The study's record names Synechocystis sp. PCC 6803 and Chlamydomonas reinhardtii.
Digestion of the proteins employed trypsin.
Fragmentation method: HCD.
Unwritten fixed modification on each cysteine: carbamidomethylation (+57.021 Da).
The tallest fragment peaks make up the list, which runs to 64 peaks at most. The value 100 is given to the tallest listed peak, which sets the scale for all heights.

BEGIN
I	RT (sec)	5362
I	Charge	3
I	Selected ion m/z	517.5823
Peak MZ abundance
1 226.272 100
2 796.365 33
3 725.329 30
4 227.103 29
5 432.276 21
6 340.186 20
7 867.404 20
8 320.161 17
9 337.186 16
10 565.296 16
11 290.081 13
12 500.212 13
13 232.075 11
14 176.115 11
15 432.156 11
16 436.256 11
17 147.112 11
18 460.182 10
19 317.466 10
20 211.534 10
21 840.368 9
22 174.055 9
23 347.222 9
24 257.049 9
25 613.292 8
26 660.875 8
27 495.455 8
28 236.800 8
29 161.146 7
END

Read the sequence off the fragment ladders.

The precursor sits at m/z 517.5823 with charge 3+, so the neutral mass is 1549.725 Da.

In the y series, reading runs from the C-terminus and begins at water plus a proton (19.018):
y1 147.112: +128.094 = K
y2 337.186: +190.074 = W(+3.99)
y3 436.256: +99.070 = V
y4 565.296: +129.040 = E
y5 725.329: +160.033 = C(+57.02)
y6 796.365: +71.036 = A
y7 867.404: +71.039 = A
Last y -> MH+ (whole peptide): 683.33 = a gap that this step does not resolve

Here is the b series, read from the N-terminus and starting from a proton (1.007):
b ion 500.212: +499.205 = a gap that this step does not resolve
b ion 613.292: +113.080 = L/I

From b 613.292, y 867.404 and the neutral mass: 71.04 = A

So far the sequence reads [499.205]LAAACEVW[Trp->Kynurenin]K, with masses in place of the unread parts. Mass does not tell L from I, so L stands for either.

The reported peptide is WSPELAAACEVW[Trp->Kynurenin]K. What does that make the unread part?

Gap 499.205 -> WSPE (499.207)
The peptide's calculated mass is 1549.724 Da.

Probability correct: 90%
Ions assigned: 147.112 is y1; 320.161 is y2-NH3; 337.186 is y2; 340.186 is int. PEL; 432.156 is int. AACE; 436.256 is y3; 460.182 is int. ACEV; 500.212 is b4; 565.296 is y4; 613.292 is b5; 725.329 is y5; 796.365 is y6; 867.404 is y7